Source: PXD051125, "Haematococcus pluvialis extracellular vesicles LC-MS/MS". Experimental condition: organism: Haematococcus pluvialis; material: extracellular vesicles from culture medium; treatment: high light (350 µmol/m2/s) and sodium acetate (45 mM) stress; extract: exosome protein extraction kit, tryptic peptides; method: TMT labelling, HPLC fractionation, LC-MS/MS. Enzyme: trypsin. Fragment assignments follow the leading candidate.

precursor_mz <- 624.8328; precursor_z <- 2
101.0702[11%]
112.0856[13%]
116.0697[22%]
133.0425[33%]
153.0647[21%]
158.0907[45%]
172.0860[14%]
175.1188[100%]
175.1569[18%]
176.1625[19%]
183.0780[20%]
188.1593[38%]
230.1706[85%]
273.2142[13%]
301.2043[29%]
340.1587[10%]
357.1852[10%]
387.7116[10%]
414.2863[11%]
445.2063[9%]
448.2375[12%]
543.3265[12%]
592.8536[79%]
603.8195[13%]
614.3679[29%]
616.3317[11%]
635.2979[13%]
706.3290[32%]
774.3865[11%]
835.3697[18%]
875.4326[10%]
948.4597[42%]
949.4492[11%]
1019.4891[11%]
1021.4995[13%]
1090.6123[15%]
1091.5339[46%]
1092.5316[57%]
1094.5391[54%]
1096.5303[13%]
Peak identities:
y1	175.1188
y5	635.2979
y6	706.3290
y7	835.3697
y8	948.4597
b1	301.2043
b2	414.2863
b3	543.3265
b4	614.3679
b5	774.3865
b6	875.4326
y1-17	158.0907
y3-17	357.1852
a1	273.2142
imm Q	101.0702
imm R-17	112.0856
imm C(cam)	133.0425
tag ion	230.1706
Assignment: (+229.16)-ALEAC(+57.02)TQAR
Estimated probability: 99%
Elemental formula: C48[13C]4H90N15[15N]O17S; Calculated mass: 1247.6495 Da; Precursor error: +1.2 ppm; Intensity explained: 50%; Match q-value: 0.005; Measured neutral mass: 1247.651 Da; Specificity: one end was not made by the enzyme; Stretches of unproven order: Q7-A8